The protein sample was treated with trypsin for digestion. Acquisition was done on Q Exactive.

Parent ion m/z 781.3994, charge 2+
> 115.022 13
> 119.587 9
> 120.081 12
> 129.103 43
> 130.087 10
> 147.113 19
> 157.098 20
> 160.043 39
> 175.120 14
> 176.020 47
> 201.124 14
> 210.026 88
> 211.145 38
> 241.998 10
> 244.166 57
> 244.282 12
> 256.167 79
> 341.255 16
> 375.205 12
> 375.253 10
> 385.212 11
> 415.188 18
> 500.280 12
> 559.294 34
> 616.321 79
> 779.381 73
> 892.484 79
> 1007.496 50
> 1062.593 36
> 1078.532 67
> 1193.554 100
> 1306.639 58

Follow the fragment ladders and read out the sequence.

The neutral mass calculated from the precursor m/z 781.3994 and charge 2+ is 1560.784 Da.

y ladder, starting at 19.018 for water plus a proton, read from the C-terminus:
y1 147.113: +128.095 = K
y2 244.166: +97.053 = P
y3 375.205: +131.039 = M
y5 559.294: +184.089 = a mass that would fit P + S
y6 616.321: +57.027 = G
y7 779.381: +163.060 = Y
y9 1007.496: +228.115 = a mass that would fit D + L/I, or E + V
y10 1078.532: +71.036 = A
y11 1193.554: +115.022 = D
y12 1306.639: +113.085 = L/I
Remainder from the last y ion to MH+: 255.15 = a mass that would fit R + V

b-ion ladder, read starting at the N-terminus, from a single proton (1.007):
b? 157.098: +156.091 = a mass that would fit R, or G + V
b? 256.167: +99.069 = V

So far the sequence reads (156.091 Da)VLDA(228.115 Da)YG(184.089 Da)MPK, with masses in place of the unread parts. Mass does not tell L from I, so L stands for either.

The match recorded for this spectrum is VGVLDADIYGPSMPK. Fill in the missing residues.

VG accounts for the 156.091 gap (calc. 156.090).
DI accounts for the 228.115 gap (calc. 228.111).
PS accounts for the 184.089 gap (calc. 184.085).
Calculated mass 1560.786 Da; observed 1560.784 Da.

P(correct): 99%
Fragment assignments:
147.113,y1
244.166,y2
375.205,y3
559.294,y5
616.321,y6
779.381,y7
1007.496,y9
1078.532,y10
1193.554,y11
1306.639,y12
157.098,b2
256.167,b3
130.087,y1-NH3
129.103,a2
385.212,int GVLD
415.188,int LDAD